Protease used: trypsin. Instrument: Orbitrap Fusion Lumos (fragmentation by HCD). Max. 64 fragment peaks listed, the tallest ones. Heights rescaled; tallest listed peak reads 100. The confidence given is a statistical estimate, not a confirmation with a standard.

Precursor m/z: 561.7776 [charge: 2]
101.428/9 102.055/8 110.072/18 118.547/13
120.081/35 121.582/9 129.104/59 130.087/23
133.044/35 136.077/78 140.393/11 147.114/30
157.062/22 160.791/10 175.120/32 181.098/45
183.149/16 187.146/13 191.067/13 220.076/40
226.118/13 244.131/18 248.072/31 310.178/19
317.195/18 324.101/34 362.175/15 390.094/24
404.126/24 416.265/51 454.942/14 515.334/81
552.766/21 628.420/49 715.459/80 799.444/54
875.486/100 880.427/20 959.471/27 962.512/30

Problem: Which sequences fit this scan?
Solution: C[+57.0215]SC[+57.0215]SLVVAAR [99%]

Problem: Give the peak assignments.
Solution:
175.120  y1+
317.195  y3+
416.265  y4+
515.334  y5+
628.420  y6+
715.459  y7+
875.486  y8+
962.512  y9+
248.072  b2+
390.094  b3-H2O+
133.044  a1+
220.076  a2+

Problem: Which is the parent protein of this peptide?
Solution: General transcription factor 3C polypeptide 4 (GTF3C4, Q9UKN8), residues 386 to 395.

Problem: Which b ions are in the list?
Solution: b2.